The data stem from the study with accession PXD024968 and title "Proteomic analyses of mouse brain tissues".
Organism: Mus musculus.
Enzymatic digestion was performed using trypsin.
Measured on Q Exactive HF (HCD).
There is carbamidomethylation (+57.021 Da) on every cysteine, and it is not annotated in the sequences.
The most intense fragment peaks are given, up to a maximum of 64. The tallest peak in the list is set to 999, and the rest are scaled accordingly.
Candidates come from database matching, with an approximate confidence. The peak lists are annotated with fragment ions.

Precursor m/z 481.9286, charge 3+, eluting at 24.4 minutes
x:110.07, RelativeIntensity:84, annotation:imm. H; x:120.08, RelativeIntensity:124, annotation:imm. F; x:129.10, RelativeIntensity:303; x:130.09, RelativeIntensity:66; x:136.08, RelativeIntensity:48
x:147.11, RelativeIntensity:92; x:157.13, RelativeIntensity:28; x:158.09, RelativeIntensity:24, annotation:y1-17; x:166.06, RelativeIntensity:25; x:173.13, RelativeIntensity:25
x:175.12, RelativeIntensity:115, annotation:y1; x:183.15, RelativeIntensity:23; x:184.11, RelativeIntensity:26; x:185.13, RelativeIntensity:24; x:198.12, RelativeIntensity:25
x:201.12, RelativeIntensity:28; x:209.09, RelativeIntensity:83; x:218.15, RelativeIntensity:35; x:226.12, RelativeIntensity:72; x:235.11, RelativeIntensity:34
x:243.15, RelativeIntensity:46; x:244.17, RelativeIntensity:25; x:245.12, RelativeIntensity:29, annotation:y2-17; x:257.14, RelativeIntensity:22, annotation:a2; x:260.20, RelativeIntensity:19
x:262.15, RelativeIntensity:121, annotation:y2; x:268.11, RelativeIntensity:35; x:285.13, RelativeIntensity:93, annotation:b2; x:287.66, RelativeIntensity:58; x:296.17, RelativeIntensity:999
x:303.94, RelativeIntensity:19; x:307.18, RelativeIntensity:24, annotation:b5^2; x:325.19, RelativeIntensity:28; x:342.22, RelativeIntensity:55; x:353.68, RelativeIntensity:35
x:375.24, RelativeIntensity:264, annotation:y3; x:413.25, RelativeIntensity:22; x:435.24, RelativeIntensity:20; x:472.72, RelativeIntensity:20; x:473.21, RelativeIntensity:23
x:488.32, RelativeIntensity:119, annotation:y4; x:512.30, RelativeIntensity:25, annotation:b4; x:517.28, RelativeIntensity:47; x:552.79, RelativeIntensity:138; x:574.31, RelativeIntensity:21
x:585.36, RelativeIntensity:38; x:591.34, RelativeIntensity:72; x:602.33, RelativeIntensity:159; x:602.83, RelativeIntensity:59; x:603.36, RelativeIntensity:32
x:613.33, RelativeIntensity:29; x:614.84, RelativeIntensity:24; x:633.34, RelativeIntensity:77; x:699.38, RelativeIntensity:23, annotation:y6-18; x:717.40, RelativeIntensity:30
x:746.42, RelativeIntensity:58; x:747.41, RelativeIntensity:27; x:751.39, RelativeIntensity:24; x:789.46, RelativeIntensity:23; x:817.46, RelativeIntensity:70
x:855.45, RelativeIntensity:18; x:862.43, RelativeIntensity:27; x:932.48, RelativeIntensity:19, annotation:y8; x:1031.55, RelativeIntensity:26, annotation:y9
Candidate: FHKVTNDNLLSR
Assignment confidence: 99%
Modifications: none
Intensity explained: 25%
Bond coverage: 8 of 11
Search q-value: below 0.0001
Organism: Mus musculus
Neutral mass: 1442.764 Da
Stretches of unproven order: F1-H2, N6-N8